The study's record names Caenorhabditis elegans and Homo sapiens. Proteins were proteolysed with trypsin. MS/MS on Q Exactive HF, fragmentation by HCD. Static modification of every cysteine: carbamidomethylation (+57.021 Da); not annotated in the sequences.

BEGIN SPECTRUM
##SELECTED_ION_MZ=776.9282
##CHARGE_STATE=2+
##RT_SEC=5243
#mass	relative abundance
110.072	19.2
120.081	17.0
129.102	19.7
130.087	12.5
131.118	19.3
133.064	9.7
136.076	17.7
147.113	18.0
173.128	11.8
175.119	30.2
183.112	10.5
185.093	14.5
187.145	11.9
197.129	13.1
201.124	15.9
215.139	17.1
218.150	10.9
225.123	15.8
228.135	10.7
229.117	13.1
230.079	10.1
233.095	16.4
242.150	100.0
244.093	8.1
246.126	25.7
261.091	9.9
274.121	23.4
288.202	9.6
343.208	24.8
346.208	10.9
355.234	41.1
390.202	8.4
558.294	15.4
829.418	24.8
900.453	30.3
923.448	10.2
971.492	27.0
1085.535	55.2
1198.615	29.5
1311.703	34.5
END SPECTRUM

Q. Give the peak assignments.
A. y1 175.12; b2-NH3 225.12; internal LN 228.14; b2 242.15; y3 343.21; b3 355.23; y7 829.42; y8 900.45; y9 971.49; y10 1085.54; y11 1198.62; y12 1311.70

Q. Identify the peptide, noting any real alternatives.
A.
1. IQLLNAATQQEPAR, secure, 99%

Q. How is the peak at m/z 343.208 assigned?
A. m/z 343.208 is identified as y3, representing the last 3 residues (PAR), charge 1+.